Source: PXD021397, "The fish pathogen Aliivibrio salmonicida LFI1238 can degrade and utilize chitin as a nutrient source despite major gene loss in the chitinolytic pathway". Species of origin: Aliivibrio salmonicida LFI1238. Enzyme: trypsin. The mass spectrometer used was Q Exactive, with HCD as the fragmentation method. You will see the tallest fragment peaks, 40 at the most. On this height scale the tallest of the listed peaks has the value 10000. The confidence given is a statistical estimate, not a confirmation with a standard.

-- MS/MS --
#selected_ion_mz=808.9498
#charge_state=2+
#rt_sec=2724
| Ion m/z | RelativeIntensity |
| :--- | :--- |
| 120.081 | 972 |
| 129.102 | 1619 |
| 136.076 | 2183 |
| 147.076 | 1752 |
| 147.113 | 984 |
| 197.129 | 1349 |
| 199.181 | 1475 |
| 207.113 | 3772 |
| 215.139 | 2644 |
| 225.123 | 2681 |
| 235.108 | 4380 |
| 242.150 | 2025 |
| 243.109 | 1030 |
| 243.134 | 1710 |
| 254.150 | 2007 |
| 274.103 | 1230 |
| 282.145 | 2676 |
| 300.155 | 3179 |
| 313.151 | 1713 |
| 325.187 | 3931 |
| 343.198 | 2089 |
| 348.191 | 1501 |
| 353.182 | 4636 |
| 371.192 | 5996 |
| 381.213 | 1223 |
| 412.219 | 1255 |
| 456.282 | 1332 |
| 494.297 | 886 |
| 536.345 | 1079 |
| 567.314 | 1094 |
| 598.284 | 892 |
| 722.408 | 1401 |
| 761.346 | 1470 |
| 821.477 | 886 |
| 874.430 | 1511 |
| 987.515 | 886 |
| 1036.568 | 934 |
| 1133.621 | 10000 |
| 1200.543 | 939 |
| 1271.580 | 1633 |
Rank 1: ELGAIPSQVGEYIIK
P(correct): 99%
Alternatives: none
Modifications: none
Precursor mass error: +1.8 ppm
Share of listed intensity explained: 61%
Bond coverage: 9 of 14
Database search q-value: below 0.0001
Taxon: Aliivibrio salmonicida
Precursor neutral mass: 1615.885 Da
Ions assigned: 147.113 y1 +K | 536.345 y4 +YII | 722.408 y6 +GE | 821.477 y7 +V | 1036.568 y9 +SQ | 1133.621 y10 +P | 567.314 y10^2 | 243.134 b2 +EL | 300.155 b3 +G | 371.192 b4 +A | 129.102 y1-H2O | 225.123 b2-H2O | 282.145 b3-H2O | 353.182 b4-H2O | 215.139 a2 | 343.198 a4 | 242.150 internal LGA | 313.151 internal PSQ | 412.219 internal PSQV | 598.284 internal PSQVGE | 136.076 imm(Y)
Likely also present: AYIAEEDDFALFSK, 2+, precursor 809.89. Ions: 235.108 b2 | 348.191 b3 | 381.213 y3 | 494.297 y4 | 1200.543 y10 | 1271.580 y11